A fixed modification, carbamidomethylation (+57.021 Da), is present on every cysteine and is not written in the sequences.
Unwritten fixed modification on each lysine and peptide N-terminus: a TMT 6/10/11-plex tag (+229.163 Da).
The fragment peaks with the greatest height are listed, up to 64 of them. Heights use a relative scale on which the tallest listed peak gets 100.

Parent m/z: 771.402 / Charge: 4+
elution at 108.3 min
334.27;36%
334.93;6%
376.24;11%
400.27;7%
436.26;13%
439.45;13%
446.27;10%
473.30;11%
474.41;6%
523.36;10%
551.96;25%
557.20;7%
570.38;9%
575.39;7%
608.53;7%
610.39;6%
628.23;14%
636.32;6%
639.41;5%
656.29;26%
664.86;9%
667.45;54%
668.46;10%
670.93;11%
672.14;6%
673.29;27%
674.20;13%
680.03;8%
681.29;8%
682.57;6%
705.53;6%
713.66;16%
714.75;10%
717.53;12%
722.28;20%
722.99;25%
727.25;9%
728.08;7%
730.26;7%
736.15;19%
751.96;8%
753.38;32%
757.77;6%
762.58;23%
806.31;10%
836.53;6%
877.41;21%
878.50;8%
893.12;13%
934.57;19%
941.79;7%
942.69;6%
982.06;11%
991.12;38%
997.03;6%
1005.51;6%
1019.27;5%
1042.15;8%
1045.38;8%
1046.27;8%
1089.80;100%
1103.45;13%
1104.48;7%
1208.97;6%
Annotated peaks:
376.24,y1 +K
473.30,y2 +P
570.38,y3 +P
667.45,y4 +P
334.27,y4++
877.41,y6 +PL
439.45,y6++
1005.51,y8 +GA
551.96,y9++ +P
608.53,y10++ +L
664.86,y11++ +L
400.27,b2 +GI
610.39,b4 +PL
681.29,b5 +A
934.57,b15++
991.12,b16++ +L
762.58,y5-H2O
982.06,b16-H2O++
1019.27,b18-H3PO4++
1103.45,b19++ or b20-H3PO4++
668.46,y4 isotope
878.50,y6 isotope
Proposed peptide: GIPLAT[Phospho]GDTS[Phospho]PEPELLPGAPLPPPK - about even, 50%; alternatively GIPLATGDT[Phospho]S[Phospho]PEPELLPGAPLPPPK - about even, 45%
These differ only in where the modification sits.
Protein: Eukaryotic translation initiation factor 3 subunit G (EIF3G, O75821) | Taxon: Homo sapiens | Precursor neutral mass: 3081.579 Da

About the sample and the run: The origin of the sample is Homo sapiens. Sample details: strain: HEK293T; material: cells; extract: phosphopeptide enrichment (Fe-NTA); fraction: 6. The digesting enzyme was trypsin. Data were collected with CID fragmentation on Orbitrap Fusion Lumos. Fragment m/z values are accurate only to about 0.5.